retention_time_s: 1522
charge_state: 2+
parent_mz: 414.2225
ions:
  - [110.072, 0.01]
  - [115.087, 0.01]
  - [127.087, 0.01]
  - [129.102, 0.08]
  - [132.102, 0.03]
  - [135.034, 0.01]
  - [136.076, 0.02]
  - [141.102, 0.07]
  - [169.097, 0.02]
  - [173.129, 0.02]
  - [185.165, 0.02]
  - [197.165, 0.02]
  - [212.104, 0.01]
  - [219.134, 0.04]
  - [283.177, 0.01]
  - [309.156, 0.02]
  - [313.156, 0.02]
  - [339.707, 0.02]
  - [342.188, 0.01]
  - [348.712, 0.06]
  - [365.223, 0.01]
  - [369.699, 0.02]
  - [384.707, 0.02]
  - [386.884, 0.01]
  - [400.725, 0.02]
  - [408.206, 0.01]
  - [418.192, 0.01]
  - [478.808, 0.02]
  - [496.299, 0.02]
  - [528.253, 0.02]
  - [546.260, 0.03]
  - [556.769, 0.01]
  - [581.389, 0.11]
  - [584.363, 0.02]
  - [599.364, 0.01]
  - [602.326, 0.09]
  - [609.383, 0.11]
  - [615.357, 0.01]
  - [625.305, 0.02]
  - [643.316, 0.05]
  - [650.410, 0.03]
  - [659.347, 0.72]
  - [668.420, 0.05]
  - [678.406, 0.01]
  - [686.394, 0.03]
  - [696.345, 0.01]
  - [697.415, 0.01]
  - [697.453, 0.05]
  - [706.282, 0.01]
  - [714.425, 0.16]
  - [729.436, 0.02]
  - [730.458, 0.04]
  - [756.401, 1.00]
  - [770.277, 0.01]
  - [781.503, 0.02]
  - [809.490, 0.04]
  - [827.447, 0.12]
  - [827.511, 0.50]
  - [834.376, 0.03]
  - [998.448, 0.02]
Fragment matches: 132.102 y1, 602.326 y6, 659.347 y7, 756.401 y8, 169.097 b2, 696.345 b8, 369.699 y8-H2O^2+, 141.102 a2, 212.104 int PGG
First choice: APGGGEARL (confidence 90%)
Modifications: none
Calculated mass: 826.4297 Da
Precursor mass error: +0.9 ppm
Cleavages seen: 4 of 8
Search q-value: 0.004
Species: Homo sapiens
Residues whose order the peaks leave open: G4-R8

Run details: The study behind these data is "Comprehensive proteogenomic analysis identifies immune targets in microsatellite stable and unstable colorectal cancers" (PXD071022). Taxon: Homo sapiens. Sample details: material: primary tumor tissue (colon); clinical group: colorectal adenocarcinoma; extract: HLA class I peptides (W6/32 immunoprecipitation). Protease treatment was omitted before the peptides were measured. What were the spectra measured on? Orbitrap Ascend.